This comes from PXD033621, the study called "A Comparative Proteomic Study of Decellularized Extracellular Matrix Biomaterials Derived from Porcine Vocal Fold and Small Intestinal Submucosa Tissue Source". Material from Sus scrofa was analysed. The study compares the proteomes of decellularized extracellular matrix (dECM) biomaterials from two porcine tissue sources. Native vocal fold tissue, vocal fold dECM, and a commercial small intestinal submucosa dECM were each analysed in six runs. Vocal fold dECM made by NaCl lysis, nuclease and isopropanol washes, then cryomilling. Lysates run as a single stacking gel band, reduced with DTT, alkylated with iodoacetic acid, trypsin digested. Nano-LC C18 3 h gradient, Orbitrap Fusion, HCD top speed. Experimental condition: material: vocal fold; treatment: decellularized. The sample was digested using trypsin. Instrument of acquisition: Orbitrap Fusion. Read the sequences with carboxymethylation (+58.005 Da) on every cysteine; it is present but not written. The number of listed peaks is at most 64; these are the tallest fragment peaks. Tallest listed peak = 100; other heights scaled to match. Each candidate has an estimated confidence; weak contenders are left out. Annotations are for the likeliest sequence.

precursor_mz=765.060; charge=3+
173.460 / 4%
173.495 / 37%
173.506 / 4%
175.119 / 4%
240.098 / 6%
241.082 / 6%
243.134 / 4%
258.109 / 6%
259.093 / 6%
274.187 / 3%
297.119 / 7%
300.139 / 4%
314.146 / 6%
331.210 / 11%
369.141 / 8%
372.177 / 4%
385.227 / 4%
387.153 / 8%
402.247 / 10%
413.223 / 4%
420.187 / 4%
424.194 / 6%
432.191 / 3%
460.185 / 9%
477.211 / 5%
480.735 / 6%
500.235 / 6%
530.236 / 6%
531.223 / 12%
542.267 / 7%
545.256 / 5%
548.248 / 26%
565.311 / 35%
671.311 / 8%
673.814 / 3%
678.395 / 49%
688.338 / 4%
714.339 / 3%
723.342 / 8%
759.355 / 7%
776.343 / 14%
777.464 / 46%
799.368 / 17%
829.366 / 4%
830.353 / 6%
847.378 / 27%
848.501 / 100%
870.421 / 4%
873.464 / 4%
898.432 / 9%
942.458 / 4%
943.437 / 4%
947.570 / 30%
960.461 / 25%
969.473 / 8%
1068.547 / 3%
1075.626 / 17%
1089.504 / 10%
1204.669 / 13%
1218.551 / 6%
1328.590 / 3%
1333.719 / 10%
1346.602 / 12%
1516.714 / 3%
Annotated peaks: y1+ (175.119) | y2+ (274.187) | y3+ (331.210) | y4+ (402.247) | y5+ (565.311) | y6+ (678.395) | y7+ (777.464) | y8+ (848.501) | y9+ (947.570) | y10+ (1075.626) | y11+ (1204.669) | y12+ (1333.719) | y16++ (873.464) | b3+ (314.146) | b4+ (477.211) | b5+ (548.248) | b7+ (776.343) | b8+ (847.378) | b9+ (960.461) | b10+ (1089.504) | b11+ (1218.551) | b12+ (1346.602) | b14+ (1516.714) | b3-NH3+ (297.119) | b4-NH3+ (460.185) | b5-H2O+ (530.236) | b5-NH3+ (531.223) | b8-H2O+ (829.366) | b8-NH3+ (830.353) | b9-H2O+ (942.458) | b9-NH3+ (943.437) | b12-H2O+ (1328.590) | internal EQ-H2O (240.098) | internal EE-H2O (241.082) | internal IE (243.134) | internal EQ (258.109) | internal EE (259.093) | internal APM (300.139) | internal EEQ-H2O (369.141) | internal IEE (372.177) | internal EEQ (387.153) | internal PMAI (413.223) | internal GQYA (420.187) | internal IEEQ (500.235) | internal PMAIE (542.267) | internal PMAIEE (671.311)
Top candidate: QGQYAPMAIEEQVAVIYAGVR [99%]
Modifications: none
Chemical formula: C102H161N27O31S
Calculated monoisotopic mass: 2292.1573 Da
Intensity explained: 82%
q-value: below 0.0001